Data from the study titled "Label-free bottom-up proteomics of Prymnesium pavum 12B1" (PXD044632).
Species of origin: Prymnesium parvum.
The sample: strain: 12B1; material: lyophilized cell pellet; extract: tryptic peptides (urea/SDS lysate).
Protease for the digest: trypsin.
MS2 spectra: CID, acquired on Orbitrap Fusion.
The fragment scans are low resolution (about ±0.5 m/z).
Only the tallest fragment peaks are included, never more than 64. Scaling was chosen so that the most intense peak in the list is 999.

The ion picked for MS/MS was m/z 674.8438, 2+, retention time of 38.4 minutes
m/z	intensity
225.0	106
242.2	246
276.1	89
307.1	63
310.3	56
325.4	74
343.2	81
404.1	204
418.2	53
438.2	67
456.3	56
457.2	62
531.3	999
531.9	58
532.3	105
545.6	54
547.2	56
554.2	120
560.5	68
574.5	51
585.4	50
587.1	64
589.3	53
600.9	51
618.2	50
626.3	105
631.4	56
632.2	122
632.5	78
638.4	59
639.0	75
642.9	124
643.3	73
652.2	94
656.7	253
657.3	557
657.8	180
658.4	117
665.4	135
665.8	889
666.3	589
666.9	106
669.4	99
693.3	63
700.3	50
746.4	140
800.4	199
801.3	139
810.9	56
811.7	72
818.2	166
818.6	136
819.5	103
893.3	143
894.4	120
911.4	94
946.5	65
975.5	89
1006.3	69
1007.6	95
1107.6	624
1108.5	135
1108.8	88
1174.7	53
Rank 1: IQTLM(+15.99)NTPGTTR, very high
Monoisotopic mass: 1347.6816 Da | Explained intensity: 46% | Source protein: K Homology domain-containing protein (AB1Y20_013767, A0AB34IGE5) | Position in protein: 161-172 | Residues the ladder does not order: I1-Q2, P8-T10
Fragment annotation: 276.1 is y2, 531.3 is y5, 632.2 is y6, 746.4 is y7, 893.3 is y8, 1107.6 is y10, 554.2 is y10²⁺, 242.2 is b2, 343.2 is b3, 456.3 is b4, 818.2 is b7, 1174.7 is b11, 225.0 is b2-NH3, 585.4 is b5-H2O, 700.3 is b6-NH3, 800.4 is b7-H2O, 665.8 is precursor-H2O²⁺, 1108.5 is y10 M+1